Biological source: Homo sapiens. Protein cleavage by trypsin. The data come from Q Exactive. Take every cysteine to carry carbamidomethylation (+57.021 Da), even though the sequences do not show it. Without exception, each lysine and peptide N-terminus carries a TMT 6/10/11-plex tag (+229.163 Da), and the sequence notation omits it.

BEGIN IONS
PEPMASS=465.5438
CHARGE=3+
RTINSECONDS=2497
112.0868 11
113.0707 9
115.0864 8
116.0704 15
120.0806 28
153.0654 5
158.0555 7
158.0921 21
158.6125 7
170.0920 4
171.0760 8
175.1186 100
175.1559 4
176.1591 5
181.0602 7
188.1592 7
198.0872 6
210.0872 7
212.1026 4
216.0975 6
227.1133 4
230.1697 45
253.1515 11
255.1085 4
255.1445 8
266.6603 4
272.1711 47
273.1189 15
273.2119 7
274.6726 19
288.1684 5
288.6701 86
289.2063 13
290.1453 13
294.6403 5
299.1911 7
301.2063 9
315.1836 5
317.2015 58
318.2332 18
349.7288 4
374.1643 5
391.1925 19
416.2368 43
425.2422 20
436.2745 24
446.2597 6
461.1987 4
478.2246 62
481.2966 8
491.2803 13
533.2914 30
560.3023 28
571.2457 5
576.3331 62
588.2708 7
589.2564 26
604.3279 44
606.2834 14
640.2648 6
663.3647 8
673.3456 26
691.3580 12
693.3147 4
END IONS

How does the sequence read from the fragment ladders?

A precursor at m/z 465.5438 with charge 3+ means a neutral mass of 1393.610 Da.

From the C-terminus, the y series, with water plus one proton (19.018) as its origin:
y1 175.1186: +156.1008 = R
y2 290.1453: +115.0267 = D
y3 391.1925: +101.0472 = T
y4 478.2246: +87.0321 = S
y5 606.2834: +128.0588 = Q
y6 693.3147: +87.0313 = S
MH+ - last y ion: 701.30 = a gap (residues unknown)

Partial sequence: <gap 701.30>SQSTDR.

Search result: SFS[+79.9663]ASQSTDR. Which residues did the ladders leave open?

[+229.1629]-SFS[+79.9663]A weighs 701.299, for the gap of 701.30.
Peptide mass: 1393.608 Da (calculated).

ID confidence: 95%
Peaks accounted for: {"175.1186": "y(1)", "290.1453": "y(2)", "391.1925": "y(3)", "478.2246": "y(4)", "606.2834": "y(5)", "693.3147": "y(6)", "317.2015": "b(1)", "158.0921": "y(1)-NH3", "273.1189": "y(2)-NH3", "374.1643": "y(3)-NH3", "461.1987": "y(4)-NH3", "588.2708": "y(5)-H2O", "589.2564": "y(5)-NH3", "294.6403": "y(5)-H2O^2", "446.2597": "b(2)-H2O", "533.2914": "b(3)-H3PO4", "604.3279": "b(4)-H3PO4", "691.3580": "b(5)-H3PO4", "289.2063": "a(1)", "436.2745": "a(2)", "198.0872": "internal SQ-H2O", "216.0975": "internal SQ", "112.0868": "immonium R-NH3", "120.0806": "immonium F", "230.1697": "cleaved tag"}